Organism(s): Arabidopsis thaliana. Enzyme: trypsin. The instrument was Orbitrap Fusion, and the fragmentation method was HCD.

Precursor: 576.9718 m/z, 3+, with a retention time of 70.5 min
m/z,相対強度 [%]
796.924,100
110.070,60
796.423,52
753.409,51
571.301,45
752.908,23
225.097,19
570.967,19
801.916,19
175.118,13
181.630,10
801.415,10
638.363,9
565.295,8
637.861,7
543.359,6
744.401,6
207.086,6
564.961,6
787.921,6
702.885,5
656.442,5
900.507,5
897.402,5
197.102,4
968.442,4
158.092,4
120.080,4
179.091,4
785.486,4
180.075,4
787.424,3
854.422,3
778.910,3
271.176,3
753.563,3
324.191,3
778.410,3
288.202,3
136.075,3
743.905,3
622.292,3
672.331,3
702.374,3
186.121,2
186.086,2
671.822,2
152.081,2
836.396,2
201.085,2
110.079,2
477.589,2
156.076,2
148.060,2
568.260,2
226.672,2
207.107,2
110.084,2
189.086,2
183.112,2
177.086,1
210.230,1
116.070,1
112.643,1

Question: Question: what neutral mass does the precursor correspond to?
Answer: (m/z − 1.00728) × 3 = 1727.894 Da.

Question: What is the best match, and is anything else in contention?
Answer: HSTEAFRDELGVVLR
Certainty: secure

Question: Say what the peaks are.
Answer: 110.07 (imm H), 120.08 (imm F), 158.09 (y1-NH3), 175.12 (y1), 189.09 (internal ST), 197.10 (a2), 201.09 (internal EA), 207.09 (b2-H2O), 225.10 (b2), 271.18 (y2-NH3), 288.20 (y2), 543.36 (y5), 570.97 (precursor-H2O³⁺), 571.30 (precursor-NH3³⁺), 622.29 (b11²⁺), 637.86 (y11²⁺), 638.36 (y11²⁺ iso1), 656.44 (y6), 671.82 (b12²⁺), 702.37 (y12²⁺), 743.91 (y13-H2O²⁺), 744.40 (y13-NH3²⁺), 752.91 (y13²⁺), 785.49 (y7), 787.42 (y14-H2O²⁺), 787.92 (y14-NH3²⁺), 796.42 (y14²⁺), 900.51 (y8)

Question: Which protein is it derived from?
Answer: Aldehyde dehydrogenase family 3 member F1 (ALDH3F1, Q70E96), residues 59 to 73 (other genes whose proteins hold it: 2).

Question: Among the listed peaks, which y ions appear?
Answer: y1, y2, y5, y6, y7, y8, y11, y12, y13 and y14.